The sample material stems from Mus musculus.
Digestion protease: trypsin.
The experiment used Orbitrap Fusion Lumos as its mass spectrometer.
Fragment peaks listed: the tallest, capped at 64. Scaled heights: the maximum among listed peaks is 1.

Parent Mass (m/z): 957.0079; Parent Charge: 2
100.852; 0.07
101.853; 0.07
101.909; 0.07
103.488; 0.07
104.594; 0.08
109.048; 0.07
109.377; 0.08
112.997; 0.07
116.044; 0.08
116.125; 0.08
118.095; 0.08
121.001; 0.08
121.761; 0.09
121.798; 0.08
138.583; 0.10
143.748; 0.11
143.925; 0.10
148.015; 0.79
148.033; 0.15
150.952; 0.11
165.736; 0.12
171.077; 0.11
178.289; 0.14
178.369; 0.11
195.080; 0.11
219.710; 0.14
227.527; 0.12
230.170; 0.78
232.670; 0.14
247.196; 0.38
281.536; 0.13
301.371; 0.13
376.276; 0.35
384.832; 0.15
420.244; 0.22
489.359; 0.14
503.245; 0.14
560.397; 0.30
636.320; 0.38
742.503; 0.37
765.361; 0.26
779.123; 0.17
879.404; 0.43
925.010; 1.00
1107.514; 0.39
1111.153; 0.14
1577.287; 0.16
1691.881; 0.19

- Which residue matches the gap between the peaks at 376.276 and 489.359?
  The match is leucine or isoleucine (L/I): gap 113.083, residue mass 113.084.

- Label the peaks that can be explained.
  cleaved tag = 230.170; y1 = 376.276; b1 = 420.244; y2 = 489.359; y3 = 560.397; b3 = 636.320; y5-CH4SO = 742.503; b4 = 765.361; b5 = 879.404; prec-CH4SO^2 = 925.010; b7 = 1107.514

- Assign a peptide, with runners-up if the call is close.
  [+229.1629]-W[+3.9949]TDENIDM[+15.9949]VALK[+229.1629]
Confidence in the match: 90%
Not ruled out: none

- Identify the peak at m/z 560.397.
  The peak at m/z 560.397 comes from y3, that is, the last 3 residues (ALK), charge 1+.